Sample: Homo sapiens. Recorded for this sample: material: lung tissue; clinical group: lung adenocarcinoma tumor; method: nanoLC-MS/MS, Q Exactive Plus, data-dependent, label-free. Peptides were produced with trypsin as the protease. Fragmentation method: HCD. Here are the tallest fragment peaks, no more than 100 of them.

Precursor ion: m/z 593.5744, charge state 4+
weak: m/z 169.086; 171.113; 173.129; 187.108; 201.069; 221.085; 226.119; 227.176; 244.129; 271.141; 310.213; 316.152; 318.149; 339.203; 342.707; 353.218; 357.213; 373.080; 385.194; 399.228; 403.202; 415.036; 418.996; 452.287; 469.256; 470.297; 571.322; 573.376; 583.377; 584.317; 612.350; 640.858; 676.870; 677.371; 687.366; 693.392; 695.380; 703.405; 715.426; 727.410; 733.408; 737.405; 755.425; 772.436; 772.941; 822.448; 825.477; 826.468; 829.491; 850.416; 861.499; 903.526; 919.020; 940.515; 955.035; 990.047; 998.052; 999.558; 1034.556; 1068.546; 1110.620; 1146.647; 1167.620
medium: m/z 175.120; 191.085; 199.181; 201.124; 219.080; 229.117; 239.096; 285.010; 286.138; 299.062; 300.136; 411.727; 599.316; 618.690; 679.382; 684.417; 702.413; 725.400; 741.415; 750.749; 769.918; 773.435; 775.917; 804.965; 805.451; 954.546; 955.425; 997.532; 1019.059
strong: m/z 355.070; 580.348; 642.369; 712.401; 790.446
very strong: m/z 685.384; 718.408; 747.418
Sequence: MSVEADINGLRRVLDELTLAR
Reliability: 90%
Other possibilities: none
Modifications: none
Formula: C100H175N31O33S
Theoretical neutral mass: 2370.2689 Da
Mass error: -0.2 ppm
Matched intensity: 54%
Backbone bonds with an ion: 9 of 20
Precursor neutral mass: 2370.268 Da
Residues the ladder does not order: I7-D15, L17-A20
Labelled peaks:
ion	m/z
internal GL	171.11
y1	175.12
internal SV	187.11
a2	191.09
b2-H2O	201.07
internal VE-CO	201.12
b2	219.08
internal VE	229.12
b3-H2O	300.14
internal SVE	316.15
b3	318.15
y6-H2O 2+	342.71
y5	573.38
y15 3+	580.35
y16 3+	618.69
y17 3+	642.37
y18 3+	685.38
y6	702.41
y19 3+	718.41
y20 3+	747.42
y14-NH3 2+	804.97
y15-NH3 2+	861.50
y16-NH3 2+	919.02
y17-NH3 2+	954.55
y18-NH3 2+	1019.06